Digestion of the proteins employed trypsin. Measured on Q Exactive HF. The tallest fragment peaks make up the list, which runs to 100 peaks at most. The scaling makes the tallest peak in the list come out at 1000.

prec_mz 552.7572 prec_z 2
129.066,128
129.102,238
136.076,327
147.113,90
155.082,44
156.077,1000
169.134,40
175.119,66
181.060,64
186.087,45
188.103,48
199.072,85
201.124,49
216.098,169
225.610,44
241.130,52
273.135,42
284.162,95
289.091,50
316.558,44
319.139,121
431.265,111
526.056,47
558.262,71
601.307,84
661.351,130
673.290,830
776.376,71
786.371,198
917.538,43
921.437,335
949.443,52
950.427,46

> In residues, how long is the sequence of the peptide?
9 residues in total.

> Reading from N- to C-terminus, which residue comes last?
Histidine, written H.

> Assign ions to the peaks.
156.08 y1 +H | 319.14 y2 +Y | 558.26 b5 | 673.29 b6 +D | 786.37 b7 +L | 949.44 b8 +Y | 241.13 b2-NH3 | 921.44 a8 | 136.08 immonium Y

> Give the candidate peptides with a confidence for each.
TREGNDLYH, very high, 98%

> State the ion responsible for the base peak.
At m/z 156.077: y1, corresponding to the last residue (H), charge 1+.